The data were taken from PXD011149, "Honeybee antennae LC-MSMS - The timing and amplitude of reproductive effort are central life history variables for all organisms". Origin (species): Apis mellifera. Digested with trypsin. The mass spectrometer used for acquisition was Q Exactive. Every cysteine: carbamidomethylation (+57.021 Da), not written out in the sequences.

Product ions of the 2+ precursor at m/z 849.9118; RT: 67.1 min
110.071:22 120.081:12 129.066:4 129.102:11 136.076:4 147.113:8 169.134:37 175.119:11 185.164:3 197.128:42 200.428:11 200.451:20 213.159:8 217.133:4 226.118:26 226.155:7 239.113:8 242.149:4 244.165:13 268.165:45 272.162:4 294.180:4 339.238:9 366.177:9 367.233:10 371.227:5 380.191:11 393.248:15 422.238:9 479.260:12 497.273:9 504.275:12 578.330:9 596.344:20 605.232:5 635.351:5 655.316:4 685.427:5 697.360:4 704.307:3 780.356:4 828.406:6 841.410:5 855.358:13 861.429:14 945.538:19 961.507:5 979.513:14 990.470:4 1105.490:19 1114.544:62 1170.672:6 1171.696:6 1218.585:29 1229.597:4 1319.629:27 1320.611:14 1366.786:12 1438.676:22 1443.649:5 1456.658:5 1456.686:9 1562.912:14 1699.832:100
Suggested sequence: LEHTLDELEDSLER
Confidence in the match: 0.99
Formula: C71H115N19O29 | Calculated monoisotopic mass: 1697.8108 Da | Explained intensity: 20% | Backbone bonds with an ion: 8 of 13 | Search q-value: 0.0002 | Organism: Apis mellifera
Peaks accounted for:
y1	175.119
y4	504.275
y7	861.429
y8	990.470
y9	1105.490
y10	1218.585
y11	1319.629
y12	1456.686
b3	380.191
y12-H2O	1438.676
H immonium	110.071